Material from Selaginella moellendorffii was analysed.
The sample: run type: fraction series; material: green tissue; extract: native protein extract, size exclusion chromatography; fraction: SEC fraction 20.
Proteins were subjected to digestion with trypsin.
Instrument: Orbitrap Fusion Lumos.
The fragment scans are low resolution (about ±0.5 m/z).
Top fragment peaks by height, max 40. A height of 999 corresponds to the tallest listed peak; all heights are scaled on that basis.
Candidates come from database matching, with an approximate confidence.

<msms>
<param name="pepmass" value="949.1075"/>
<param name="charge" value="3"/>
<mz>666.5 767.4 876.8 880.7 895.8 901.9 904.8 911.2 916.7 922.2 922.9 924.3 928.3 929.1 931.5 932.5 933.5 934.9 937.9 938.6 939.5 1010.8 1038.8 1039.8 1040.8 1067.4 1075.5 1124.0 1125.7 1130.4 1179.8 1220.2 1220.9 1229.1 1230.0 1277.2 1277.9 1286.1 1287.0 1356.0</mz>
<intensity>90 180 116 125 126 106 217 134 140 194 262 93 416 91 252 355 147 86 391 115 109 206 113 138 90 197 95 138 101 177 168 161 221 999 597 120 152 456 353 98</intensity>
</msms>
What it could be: {"M(ox)QNPILLIHGEDDNNSGTLTM(ox)QSER": "almost certain, 99%"}
Mods: oxidation on M1 and oxidation on M21
Chemical formula: C115H189N35O45S2
Precursor error: -0.4 ppm
Explained intensity: 19%
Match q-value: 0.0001
Source protein: Probable glutamyl endopeptidase, chloroplastic (SELMODRAFT_131182, D8T3N5)
Location: 738-762
Precursor neutral mass: 2844.301 Da
Fragment ions: 666.5 = y5; 767.4 = y6; 1125.7 = y10; 1010.8 = y18²⁺; 1067.4 = y19²⁺; 1124.0 = y20²⁺; 1286.1 = y23²⁺; 904.8 = b16²⁺